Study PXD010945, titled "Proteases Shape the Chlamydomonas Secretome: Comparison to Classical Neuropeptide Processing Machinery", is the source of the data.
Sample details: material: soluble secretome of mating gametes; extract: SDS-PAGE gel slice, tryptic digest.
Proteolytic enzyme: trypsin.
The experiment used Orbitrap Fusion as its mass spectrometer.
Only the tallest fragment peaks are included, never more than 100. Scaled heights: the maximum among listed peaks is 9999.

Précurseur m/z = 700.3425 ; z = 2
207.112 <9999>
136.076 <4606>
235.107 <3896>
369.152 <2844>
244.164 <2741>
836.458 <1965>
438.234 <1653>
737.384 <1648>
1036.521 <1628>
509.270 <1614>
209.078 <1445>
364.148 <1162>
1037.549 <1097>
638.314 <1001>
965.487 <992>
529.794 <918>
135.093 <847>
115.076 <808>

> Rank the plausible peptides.
1. AYEAEVVEAAGYK (near certain, 99%)

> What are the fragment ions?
[(136.076, "imm Y"), (207.112, "a2"), (235.107, "b2"), (364.148, "b3"), (438.234, "y4"), (509.270, "y5"), (638.314, "y6"), (737.384, "y7"), (836.458, "y8"), (965.487, "y9"), (1036.521, "y10")]

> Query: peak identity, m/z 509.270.
At m/z 509.270: y5, corresponding to the last 5 residues (AAGYK), charge 1+.

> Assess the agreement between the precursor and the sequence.
The expected m/z is 700.3406, making the error +2.7 ppm.